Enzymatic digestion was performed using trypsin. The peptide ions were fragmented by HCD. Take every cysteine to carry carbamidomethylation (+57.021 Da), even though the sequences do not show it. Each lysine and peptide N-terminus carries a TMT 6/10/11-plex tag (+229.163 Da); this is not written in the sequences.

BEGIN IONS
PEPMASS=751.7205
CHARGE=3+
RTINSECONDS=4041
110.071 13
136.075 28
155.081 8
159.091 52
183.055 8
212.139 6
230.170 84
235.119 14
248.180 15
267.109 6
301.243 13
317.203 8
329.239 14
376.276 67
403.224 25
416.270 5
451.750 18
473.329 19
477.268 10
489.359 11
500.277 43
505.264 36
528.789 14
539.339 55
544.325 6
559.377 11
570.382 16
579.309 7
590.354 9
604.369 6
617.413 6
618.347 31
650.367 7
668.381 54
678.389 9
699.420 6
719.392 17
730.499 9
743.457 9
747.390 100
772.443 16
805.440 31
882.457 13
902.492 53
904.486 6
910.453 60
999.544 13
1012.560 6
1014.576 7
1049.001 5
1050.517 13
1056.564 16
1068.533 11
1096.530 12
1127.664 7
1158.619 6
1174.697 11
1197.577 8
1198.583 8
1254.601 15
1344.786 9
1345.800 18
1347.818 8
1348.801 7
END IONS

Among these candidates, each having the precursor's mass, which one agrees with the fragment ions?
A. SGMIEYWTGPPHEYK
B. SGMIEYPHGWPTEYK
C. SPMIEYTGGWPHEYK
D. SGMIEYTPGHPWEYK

A

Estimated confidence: near certain
Peak identities:
376.276	y1
539.339	y2
668.381	y3
805.440	y4
403.224	y4++
902.492	y5
451.750	y5++
999.544	y6
500.277	y6++
1056.564	y7
528.789	y7++
579.309	y8++
317.203	b1
505.264	b3
618.347	b4
747.390	b5
910.453	b6
1096.530	b7
1197.577	b8
1254.601	b9
650.367	y3-H2O
477.268	a3
590.354	a4
719.392	a5
882.457	a6
1068.533	a7
155.081	GP internal
235.119	PH internal
267.109	HE internal
110.071	imm(H)
136.075	imm(Y)
159.091	imm(W)
230.170	cleaved tag
1198.583	b8 13C
Probable co-eluting peptide: VSQLDIQIK [z=2] - b2 416.270, y2 489.359, b3 544.325, y3 617.413, y4 730.499, b5 772.443